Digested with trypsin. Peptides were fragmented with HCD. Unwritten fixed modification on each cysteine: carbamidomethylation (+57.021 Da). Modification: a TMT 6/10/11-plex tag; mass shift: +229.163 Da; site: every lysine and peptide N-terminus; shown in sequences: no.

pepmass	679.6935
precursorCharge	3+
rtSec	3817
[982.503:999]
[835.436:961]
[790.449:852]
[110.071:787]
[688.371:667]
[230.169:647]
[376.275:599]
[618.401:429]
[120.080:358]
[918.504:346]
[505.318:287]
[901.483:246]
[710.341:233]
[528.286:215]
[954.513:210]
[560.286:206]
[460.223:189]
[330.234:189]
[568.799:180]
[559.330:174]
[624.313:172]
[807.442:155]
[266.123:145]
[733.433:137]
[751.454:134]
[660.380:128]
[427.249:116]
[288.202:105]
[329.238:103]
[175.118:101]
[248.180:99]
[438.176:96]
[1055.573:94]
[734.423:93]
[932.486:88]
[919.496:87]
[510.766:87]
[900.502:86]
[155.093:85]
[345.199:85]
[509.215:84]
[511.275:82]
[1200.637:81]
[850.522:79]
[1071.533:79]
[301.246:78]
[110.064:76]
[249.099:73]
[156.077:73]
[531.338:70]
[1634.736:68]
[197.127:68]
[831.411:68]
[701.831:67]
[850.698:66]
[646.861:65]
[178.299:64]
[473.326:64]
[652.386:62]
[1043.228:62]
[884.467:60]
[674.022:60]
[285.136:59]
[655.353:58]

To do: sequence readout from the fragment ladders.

The precursor m/z of 679.6935 at charge 3+ translates to a neutral mass of 2036.059 Da.

y ions: C-terminus first, starting mass water plus a proton (19.018):
y1 376.275: +357.257 = K(+229.16)
y2 505.318: +129.043 = E
y3 618.401: +113.083 = L/I
y4 733.433: +115.032 = D
y5 790.449: +57.016 = G
y6 918.504: +128.055 = Q
y7 1055.573: +137.069 = H
From the last y ion up to MH+: 981.49 = an unresolved gap

b series, reading in from the N-terminus, initial value a proton (1.007):
b1 329.238: +328.231 = V with the terminal +229.16
b3 559.330: +230.092 = a gap that could be E + T, or M + V
b4 688.371: +129.041 = E
b5 835.436: +147.065 = F
b6 982.503: +147.067 = F

These steps get as far as V[230.092]EFFHQGDLEK, leaving the gaps open. Mass does not tell L from I, so L stands for either.

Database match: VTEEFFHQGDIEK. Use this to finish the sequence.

TE accounts for the 230.092 gap (calc. 230.090).
Whole peptide: calculated 2036.062 Da, measured 2036.059.

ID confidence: 0.99
Fragment assignments: 982.503 b6; 835.436 b5; 790.449 y5; 110.071 H immonium; 688.371 b4; 230.169 cleaved tag; 376.275 y1; 618.401 y3; 120.080 F immonium; 918.504 y6; 505.318 y2; 901.483 y6-NH3; 710.341 b10++; 528.286 y7++; 954.513 a6; 560.286 b7++; 559.330 b3; 624.313 b8++; 807.442 a5; 266.123 int. HQ; 733.433 y4; 660.380 a4; 329.238 b1; 438.176 int. HQGD; 1055.573 y7; 900.502 y6-H2O; 301.246 a1; 531.338 a3; 831.411 b12++; 701.831 b10-NH3++; 674.022 p-NH3+++; 285.136 int. FH